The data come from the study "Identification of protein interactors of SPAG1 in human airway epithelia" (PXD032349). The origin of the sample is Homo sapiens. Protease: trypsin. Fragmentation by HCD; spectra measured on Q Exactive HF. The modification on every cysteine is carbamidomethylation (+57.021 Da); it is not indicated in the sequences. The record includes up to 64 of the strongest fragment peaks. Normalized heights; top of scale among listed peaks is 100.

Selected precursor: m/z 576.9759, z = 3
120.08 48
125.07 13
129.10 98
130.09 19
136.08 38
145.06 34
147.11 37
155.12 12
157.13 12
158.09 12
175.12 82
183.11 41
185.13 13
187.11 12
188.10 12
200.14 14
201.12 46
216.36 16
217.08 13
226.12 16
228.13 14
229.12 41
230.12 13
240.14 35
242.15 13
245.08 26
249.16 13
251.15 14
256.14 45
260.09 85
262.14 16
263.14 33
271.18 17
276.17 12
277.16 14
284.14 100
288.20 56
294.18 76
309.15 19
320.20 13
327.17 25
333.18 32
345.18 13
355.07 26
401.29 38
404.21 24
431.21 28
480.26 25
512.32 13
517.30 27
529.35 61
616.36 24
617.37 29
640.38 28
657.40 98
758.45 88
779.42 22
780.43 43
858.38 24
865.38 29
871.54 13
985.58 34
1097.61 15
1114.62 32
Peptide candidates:
1. LDEEKENLTQQLLR (firm)
Modifications: none
Monoisotopic mass: 1727.9054 Da
Error: +0.3 ppm
Explained intensity: 34%
Cleavages seen: 10 of 13
From protein: Pleckstrin homology-like domain family B member 2 (PHLDB2, Q86SQ0)
Peak annotations: [(158.09, "y(1)-NH3"), (175.12, "y(1)"), (201.12, "a(2)"), (229.12, "b(2)"), (271.18, "y(2)-NH3"), (288.20, "y(2)"), (401.29, "y(3)"), (512.32, "y(4)-NH3"), (529.35, "y(4)"), (640.38, "y(5)-NH3"), (657.40, "y(5)"), (758.45, "y(6)"), (858.38, "b(7)"), (871.54, "y(7)"), (985.58, "y(8)"), (1114.62, "y(9)")]